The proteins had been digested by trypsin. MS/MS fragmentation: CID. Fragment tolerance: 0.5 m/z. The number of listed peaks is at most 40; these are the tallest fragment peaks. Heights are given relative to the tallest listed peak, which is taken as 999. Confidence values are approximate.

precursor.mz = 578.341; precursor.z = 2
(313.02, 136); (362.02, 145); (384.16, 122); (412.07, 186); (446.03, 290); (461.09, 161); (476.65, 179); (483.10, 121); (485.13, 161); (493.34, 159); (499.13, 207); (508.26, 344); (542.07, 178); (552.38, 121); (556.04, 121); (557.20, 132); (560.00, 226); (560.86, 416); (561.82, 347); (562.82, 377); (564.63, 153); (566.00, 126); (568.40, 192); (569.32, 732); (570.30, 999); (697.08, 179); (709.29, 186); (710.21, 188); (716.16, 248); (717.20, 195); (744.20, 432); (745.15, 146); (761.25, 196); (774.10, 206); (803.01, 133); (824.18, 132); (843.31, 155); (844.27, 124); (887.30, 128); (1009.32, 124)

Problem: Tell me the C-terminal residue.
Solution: Lysine, i.e. K.

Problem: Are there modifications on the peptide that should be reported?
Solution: No, there is none to report.

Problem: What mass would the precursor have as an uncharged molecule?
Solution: First m/z − 1.00728, then × 2: 1154.667 Da.

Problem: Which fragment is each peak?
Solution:
mz,ion
446.03,y4
744.20,y7
843.31,y8
493.34,y10²⁺
313.02,b4
412.07,b5
483.10,b6
710.21,b8
1009.32,b11
384.16,a5
569.32,p-H2O²⁺
570.30,p-NH3²⁺
745.15,y7 isotope

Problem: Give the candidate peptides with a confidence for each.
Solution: VAAAVAQVEAVK
Probability correct: 0.99

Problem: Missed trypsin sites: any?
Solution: The peptide contains none.